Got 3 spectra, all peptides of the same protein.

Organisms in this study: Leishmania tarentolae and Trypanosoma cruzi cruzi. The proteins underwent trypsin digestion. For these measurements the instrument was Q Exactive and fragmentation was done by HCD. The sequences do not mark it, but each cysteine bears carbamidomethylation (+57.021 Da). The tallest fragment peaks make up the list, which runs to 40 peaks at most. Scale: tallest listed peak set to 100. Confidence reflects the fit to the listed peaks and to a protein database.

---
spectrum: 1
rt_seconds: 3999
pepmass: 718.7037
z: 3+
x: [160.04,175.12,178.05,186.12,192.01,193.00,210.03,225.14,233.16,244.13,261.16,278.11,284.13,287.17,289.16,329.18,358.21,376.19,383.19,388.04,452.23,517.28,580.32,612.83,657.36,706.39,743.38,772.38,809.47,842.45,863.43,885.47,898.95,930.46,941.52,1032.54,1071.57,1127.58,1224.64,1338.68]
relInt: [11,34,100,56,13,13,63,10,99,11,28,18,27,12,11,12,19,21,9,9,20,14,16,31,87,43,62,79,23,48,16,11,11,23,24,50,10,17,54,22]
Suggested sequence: GKTAAGSSGVNPGEVVYKYNR, near certain
Explained peaks: 175.12 -> y1, 186.12 -> b2, 244.13 -> internal TAA, 284.13 -> internal PGE, 287.17 -> b3, 289.16 -> y2, 358.21 -> b4, 383.19 -> internal PGEV, 452.23 -> y3, 580.32 -> y4, 612.83 -> y10++, 743.38 -> y5, 842.45 -> y6, 863.43 -> y16++, 898.95 -> y17++, 930.46 -> b11, 941.52 -> y7, 1127.58 -> y9, 1224.64 -> y10, 1338.68 -> y11

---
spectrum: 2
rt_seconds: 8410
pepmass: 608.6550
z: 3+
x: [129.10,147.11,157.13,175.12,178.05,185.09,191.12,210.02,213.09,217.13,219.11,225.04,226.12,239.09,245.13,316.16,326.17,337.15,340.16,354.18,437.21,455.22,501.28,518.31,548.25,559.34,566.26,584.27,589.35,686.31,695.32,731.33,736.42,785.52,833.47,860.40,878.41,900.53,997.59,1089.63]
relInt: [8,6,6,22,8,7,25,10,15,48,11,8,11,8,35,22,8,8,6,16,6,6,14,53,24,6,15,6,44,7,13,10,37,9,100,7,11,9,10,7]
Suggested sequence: EPQQTFFLPFAPFVR, near certain
Explained peaks: 175.12 -> y1, 191.12 -> internal FA-CO, 217.13 -> internal PF-CO, 219.11 -> internal FA, 226.12 -> internal PQ, 245.13 -> internal PF, 316.16 -> internal PFA, 337.15 -> b3-H2O, 354.18 -> internal PQQ, 455.22 -> internal PQQT, 501.28 -> y4-NH3, 518.31 -> y4, 566.26 -> b5-H2O, 584.27 -> b5, 589.35 -> y5, 731.33 -> b6, 736.42 -> y6, 833.47 -> y7, 860.40 -> b7-H2O, 878.41 -> b7

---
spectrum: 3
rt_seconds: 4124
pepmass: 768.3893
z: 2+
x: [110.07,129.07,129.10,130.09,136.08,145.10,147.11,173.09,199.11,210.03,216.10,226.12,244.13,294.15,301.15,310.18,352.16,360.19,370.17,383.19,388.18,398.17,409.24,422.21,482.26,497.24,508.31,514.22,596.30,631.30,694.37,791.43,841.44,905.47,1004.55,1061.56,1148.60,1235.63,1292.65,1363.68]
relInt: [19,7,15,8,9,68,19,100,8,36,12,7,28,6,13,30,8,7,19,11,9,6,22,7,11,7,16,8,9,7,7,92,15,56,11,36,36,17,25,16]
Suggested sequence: TAAGSSGVNPGEVVYK, near certain
Explained peaks: 129.07 -> internal AG, 129.10 -> y1-H2O, 130.09 -> y1-NH3, 136.08 -> imm Y, 145.10 -> a2, 147.11 -> y1, 173.09 -> b2, 216.10 -> internal AGS, 226.12 -> b3-H2O, 244.13 -> b3, 301.15 -> b4, 310.18 -> y2, 360.19 -> a5, 370.17 -> b5-H2O, 383.19 -> internal PGEV, 388.18 -> b5, 398.17 -> internal NPGE, 409.24 -> y3, 482.26 -> internal PGEVV, 508.31 -> y4, 514.22 -> b7-H2O, 631.30 -> b8, 791.43 -> y7, 905.47 -> y8, 1004.55 -> y9, 1061.56 -> y10, 1148.60 -> y11, 1235.63 -> y12, 1292.65 -> y13, 1363.68 -> y14

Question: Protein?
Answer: Uncharacterized protein (LtaPh_3307500, A0A640KQZ2, Leishmania tarentolae).

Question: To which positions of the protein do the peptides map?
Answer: GKTAAGSSGVNPGEVVYKYNR (105-125), TAAGSSGVNPGEVVYK (107-122), EPQQTFFLPFAPFVR (165-179).

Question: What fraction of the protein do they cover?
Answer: The protein has 216 residues and they cover 36 of them (17%).